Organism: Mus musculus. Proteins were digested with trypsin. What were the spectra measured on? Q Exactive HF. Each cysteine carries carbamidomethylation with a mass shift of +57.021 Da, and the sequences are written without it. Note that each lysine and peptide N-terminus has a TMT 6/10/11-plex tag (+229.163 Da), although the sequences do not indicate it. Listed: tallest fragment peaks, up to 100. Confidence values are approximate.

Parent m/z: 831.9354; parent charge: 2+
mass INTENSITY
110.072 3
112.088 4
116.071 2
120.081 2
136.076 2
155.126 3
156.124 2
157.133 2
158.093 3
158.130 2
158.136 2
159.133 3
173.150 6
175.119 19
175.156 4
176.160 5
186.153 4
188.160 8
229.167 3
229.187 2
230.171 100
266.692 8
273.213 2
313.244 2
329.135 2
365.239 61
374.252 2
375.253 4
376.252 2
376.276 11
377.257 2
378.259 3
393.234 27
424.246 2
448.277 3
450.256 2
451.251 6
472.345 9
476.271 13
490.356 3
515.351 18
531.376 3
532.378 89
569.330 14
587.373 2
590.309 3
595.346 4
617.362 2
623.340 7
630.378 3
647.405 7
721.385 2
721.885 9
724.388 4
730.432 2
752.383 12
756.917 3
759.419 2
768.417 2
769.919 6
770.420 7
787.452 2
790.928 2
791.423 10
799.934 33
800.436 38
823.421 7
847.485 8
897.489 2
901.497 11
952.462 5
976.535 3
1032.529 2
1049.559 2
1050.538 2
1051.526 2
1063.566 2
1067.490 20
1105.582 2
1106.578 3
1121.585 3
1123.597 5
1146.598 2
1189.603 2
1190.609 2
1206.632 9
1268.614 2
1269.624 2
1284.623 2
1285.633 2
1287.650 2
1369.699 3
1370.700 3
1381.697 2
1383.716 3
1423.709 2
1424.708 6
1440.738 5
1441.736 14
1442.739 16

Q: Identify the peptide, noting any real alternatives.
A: YM(+15.99)FEAEDKR
Reliability: 0.99
Alternative assignments: none

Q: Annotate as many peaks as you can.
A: whole tag 230.171 | y2 532.378 | a1 365.239 | p-CH4SO++ isotope 800.436 | p-CH4SO++ 799.934 | b1 393.234 | b7-CH4SO 1067.490 | y1 175.119 | y2-NH3 515.351 | b2-CH4SO 476.271 | b4-CH4SO 752.383 | y8-CH4SO 1206.632 | y5 847.485 | p-NH3++ 823.421 | b3-CH4SO 623.340 | y3 647.405 | y7 1123.597 | b6-CH4SO 952.462 | immonium R-NH3 112.088 | y3-NH3 630.378 | y7-NH3 1106.578 | y6 976.535 | y1-NH3 158.093 | immonium F 120.081 | immonium Y 136.076 | y5++ 424.246 | y7-H2O 1105.582 | y4-NH3 759.419

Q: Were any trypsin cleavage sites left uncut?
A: The enzyme failed to cut after K8, giving a count of 1.